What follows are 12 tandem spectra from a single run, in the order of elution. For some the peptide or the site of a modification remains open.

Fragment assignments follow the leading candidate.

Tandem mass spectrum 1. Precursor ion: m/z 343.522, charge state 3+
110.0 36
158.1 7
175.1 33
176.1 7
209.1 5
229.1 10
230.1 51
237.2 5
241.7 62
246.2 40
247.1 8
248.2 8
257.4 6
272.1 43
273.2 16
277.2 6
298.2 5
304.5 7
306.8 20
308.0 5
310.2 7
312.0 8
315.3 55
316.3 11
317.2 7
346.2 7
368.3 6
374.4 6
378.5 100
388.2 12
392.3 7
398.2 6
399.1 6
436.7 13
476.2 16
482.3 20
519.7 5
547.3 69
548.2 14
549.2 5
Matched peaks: 175.1 y1; 246.2 y2; 482.3 y4; 241.7 y4^2; 277.2 y5^2; 476.2 b2; 547.3 b3; 392.3 b5^2; 158.1 y1-NH3; 229.1 y2-NH3 or y6^3; 110.0 immonium H; 548.2 b3 iso1
Peptide candidates:
1) [+229.1629]-DMAHVAR | tentative

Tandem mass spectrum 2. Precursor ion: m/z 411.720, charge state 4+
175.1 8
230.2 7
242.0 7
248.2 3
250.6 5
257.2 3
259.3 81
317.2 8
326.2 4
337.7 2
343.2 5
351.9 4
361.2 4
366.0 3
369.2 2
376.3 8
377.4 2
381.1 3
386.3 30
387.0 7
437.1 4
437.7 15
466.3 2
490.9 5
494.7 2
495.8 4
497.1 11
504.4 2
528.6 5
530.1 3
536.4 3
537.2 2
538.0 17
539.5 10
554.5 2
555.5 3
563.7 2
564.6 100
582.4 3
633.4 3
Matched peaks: 175.1 y1; 259.3 y3^2; 494.7 y8^2; 386.3 b1; 564.6 b9^2
Peptide candidates:
1) [+229.1629]-RQAADGPSDWRR | fair

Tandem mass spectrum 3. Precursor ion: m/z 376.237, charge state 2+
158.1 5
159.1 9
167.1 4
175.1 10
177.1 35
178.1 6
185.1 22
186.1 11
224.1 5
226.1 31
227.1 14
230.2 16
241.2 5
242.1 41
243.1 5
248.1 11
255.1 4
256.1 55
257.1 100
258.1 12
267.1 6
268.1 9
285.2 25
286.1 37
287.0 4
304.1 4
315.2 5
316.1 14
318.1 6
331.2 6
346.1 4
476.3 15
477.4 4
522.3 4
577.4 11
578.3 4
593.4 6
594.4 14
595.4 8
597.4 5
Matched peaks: none
Peptide candidates: not identified

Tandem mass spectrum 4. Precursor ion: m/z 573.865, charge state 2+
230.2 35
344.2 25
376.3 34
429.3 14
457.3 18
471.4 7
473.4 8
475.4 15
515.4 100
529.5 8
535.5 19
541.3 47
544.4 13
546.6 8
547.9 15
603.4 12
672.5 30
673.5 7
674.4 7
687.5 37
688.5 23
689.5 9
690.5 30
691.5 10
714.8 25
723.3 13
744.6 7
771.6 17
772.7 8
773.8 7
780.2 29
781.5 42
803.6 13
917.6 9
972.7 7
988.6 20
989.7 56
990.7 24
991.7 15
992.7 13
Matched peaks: 376.3 y1; 475.4 y2; 546.6 y3; 603.4 y4; 690.5 y5; 803.6 y6; 344.2 b1; 457.3 b2; 544.4 b3; 771.6 b6; 529.5 y3-NH3; 429.3 a2; 672.5 b5 or y5-H2O; 691.5 y5 iso1; 772.7 b6 iso1
Peptide candidates:
1) [+229.1629]-NLSGAVK[+229.1629] | good
Chemical formula: C45[13C]8H93N11[15N]2O14
Monoisotopic mass: 1145.7174 Da
Species: Pelagomonas calceolata

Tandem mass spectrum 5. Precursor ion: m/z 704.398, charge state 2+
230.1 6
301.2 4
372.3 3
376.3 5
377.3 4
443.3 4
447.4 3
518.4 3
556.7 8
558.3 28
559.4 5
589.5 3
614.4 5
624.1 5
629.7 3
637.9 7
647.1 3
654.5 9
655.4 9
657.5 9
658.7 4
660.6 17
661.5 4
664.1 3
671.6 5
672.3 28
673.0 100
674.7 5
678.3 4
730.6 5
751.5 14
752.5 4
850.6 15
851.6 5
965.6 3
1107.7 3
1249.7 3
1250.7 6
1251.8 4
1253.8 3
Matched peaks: 654.5 y3; 751.5 y4; 376.3 y4^2; 850.6 y5; 965.6 y6; 1107.7 y8; 301.2 b1; 372.3 b2; 443.3 b3; 558.3 b4; 657.5 b5; 637.9 b8^2; 559.4 b4 iso1; 752.5 y4 iso1; 851.6 y5 iso1
Peptide candidates:
1) [+229.1629]-AAADVPK[+229.1629]YD | firm
Chemical formula: C58[13C]8H104N12[15N]2O19
Monoisotopic mass: 1406.7811 Da
Species: Pelagomonas calceolata

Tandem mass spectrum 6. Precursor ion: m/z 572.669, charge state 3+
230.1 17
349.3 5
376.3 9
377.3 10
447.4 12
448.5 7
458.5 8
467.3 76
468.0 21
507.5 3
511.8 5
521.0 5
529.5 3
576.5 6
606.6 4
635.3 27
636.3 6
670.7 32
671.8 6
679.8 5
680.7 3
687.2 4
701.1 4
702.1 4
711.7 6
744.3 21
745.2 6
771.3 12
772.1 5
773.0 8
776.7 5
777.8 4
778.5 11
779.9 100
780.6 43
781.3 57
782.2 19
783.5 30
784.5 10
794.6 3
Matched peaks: 376.3 y1; 447.4 y2; 576.5 y3; 467.3 y4^2; 606.6 y6^2; 377.3 b1; 783.5 b5; 349.3 a1; 635.3 b7^2 or y7^2; 670.7 y8^2 or b8^2; 784.5 b5 iso1
Peptide candidates:
1) [+229.1629]-FAGYDK[+229.1629]EAK[+229.1629] | good
Chemical formula: C71[13C]12H129N14[15N]3O21
Monoisotopic mass: 1714.9863 Da
Species: Pelagomonas calceolata

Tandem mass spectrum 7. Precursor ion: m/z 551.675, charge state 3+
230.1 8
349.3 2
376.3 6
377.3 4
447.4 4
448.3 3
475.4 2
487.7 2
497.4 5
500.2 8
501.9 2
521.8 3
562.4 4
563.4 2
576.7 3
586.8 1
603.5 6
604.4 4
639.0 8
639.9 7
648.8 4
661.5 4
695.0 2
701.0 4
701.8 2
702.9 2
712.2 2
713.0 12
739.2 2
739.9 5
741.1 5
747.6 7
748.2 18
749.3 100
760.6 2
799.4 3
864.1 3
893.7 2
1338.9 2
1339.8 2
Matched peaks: 376.3 y1; 893.7 y3; 447.4 y3^2; 603.5 y6^2; 639.0 y7^2; 448.3 b2; 562.4 b3; 661.5 b4; 760.6 b5; 349.3 a1; 563.4 b3 iso1
Peptide candidates:
1) [+229.1629]-FANVVC[+57.0215]K[+229.1629]K[+229.1629] | good
Chemical formula: C67[13C]12H132N15[15N]3O17S
Monoisotopic mass: 1652.0052 Da

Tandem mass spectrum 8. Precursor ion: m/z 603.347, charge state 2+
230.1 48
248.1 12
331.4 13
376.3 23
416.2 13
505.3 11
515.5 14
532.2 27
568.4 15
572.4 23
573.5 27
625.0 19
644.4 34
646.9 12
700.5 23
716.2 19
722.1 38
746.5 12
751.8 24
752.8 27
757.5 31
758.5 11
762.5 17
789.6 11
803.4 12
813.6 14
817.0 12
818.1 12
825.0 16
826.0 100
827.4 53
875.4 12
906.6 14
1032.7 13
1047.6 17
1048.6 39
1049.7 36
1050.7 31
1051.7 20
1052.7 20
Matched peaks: 762.5 y7; 875.4 y8; 331.4 b1; 572.4 b4; 700.5 b5; 813.6 b6; 376.3 y3-NH3; 416.2 a2
Peptide candidates:
1) [+229.1629]-TIGAQIMSR | fair

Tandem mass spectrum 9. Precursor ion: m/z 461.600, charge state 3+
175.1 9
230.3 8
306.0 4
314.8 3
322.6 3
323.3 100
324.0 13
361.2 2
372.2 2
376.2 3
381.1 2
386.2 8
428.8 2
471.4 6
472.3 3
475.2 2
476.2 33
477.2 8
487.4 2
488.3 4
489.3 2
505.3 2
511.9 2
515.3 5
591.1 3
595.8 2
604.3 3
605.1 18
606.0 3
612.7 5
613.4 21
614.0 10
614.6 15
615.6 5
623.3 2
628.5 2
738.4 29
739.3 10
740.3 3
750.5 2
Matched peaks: 175.1 y1; 323.3 y3^2; 511.9 y6^2; 361.2 b1; 476.2 b2; 623.3 b3; 738.4 b4; 605.1 b6^2; 515.3 y2-NH3; 628.5 y3-NH3; 477.2 b2 iso1; 739.3 b4 iso1
Peptide candidates:
1) [+229.1629]-MDFDLK[+229.1629]R | fair

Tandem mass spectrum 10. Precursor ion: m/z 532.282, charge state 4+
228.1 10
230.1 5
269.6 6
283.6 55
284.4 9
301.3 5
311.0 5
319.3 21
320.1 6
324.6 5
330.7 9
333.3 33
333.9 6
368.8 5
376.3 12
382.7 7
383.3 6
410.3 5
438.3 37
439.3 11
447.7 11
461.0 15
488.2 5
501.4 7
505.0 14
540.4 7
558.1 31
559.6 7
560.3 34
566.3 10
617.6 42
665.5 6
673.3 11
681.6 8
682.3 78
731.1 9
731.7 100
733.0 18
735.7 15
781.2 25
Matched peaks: none
Peptide candidates: no confident match

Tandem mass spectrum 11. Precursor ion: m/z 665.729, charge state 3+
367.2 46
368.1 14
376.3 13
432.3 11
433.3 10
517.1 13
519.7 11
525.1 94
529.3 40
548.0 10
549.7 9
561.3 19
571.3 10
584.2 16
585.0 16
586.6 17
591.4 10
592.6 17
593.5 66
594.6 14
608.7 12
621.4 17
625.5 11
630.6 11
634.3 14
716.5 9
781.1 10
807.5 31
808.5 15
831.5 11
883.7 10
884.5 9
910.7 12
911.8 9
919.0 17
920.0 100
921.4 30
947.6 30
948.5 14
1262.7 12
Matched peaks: 376.3 y1; 367.2 y2^2; 525.1 y5^2; 586.6 b4; 947.6 b7; 1262.7 b10; 716.5 y2-NH3; 831.5 y3-NH3; 948.5 b7 iso1
Peptide candidates:
1) [+229.1629]-GLGEVFDSLDK[+229.1629]K[+229.1629] | tentative

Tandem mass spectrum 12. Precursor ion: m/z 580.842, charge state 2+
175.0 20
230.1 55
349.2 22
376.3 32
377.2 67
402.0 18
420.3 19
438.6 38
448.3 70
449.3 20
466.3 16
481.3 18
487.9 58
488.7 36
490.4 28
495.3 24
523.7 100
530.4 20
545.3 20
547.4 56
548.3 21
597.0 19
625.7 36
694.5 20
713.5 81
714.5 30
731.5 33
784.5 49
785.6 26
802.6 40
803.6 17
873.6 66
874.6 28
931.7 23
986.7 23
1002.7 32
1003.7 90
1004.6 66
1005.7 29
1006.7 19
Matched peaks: 713.5 y6; 784.5 y7; 377.2 b1; 448.3 b2; 545.3 b3; 731.5 b4; 802.6 b5; 873.6 b6; 986.7 b7; 349.2 a1; 420.3 a2; 449.3 b2 iso1; 714.5 y6 iso1; 785.6 y7 iso1; 803.6 b5 iso1; 874.6 b6 iso1
Peptide candidates:
1) [+229.1629]-FAPWAALR | good
Chemical formula: C54[13C]4H86N13[15N]O11
Monoisotopic mass: 1159.6705 Da
Species: Pelagomonas calceolata

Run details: Taxonomy: Pelagomonas calceolata. Experimental condition: strain: CCMP1756; material: cells; medium: Aquil synthetic seawater; mixed conditions: iron replete, deplete and resupply at high and low light, day and night, plus pooled reference; fraction: 4. The peptides come from proteins digested with trypsin. The fragmentation method was CID, and the measurements were made on LTQ Orbitrap Velos. Fragment tolerance: 0.5 m/z.